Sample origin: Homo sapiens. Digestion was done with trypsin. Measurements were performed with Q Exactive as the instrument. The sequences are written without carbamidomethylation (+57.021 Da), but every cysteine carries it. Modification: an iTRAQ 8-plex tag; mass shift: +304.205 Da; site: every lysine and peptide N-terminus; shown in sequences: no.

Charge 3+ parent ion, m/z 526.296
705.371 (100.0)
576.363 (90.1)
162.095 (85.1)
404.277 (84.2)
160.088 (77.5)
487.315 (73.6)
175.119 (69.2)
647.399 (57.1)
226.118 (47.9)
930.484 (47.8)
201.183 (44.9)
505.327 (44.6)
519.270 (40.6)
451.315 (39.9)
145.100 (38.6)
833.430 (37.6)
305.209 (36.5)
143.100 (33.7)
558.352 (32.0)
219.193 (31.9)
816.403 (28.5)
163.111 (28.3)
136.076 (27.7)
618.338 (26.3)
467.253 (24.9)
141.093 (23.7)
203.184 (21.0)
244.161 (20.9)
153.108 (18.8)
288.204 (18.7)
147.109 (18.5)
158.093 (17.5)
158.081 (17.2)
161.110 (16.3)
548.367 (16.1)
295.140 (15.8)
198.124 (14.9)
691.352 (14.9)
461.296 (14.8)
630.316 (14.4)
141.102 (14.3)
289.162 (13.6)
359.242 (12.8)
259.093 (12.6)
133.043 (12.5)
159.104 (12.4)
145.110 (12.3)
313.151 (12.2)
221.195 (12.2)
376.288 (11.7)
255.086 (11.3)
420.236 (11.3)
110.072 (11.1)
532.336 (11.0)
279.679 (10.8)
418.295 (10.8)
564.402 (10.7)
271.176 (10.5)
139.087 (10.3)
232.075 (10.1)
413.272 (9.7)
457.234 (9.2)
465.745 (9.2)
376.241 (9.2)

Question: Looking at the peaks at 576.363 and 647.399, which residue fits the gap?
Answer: Gap of 71.036 observed, consistent with residue mass 71.037 for alanine (A).

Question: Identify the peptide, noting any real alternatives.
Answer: VTAAPQSVCALR - 99%

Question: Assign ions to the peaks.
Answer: y6 705.371 | b3 576.363 | b1 404.277 | b2-H2O 487.315 | y1 175.119 | b4 647.399 | internal PQ 226.118 | y8 930.484 | b2 505.327 | y4 519.270 | y7 833.430 | b3-H2O 558.352 | y7-NH3 816.403 | y5 618.338 | y2 288.204 | y1-NH3 158.093 | a3 548.367 | internal PQS-H2O 295.140 | internal PQ-CO 198.124 | y3 359.242 | imm C(cam) 133.043 | internal PQS 313.151 | a1 376.288 | y2-NH3 271.176 | internal CA 232.075 | y8-NH3++ 457.234 | y8++ 465.745

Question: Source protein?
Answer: Alpha-2-macroglobulin (A2M, P01023), residues 587 to 598.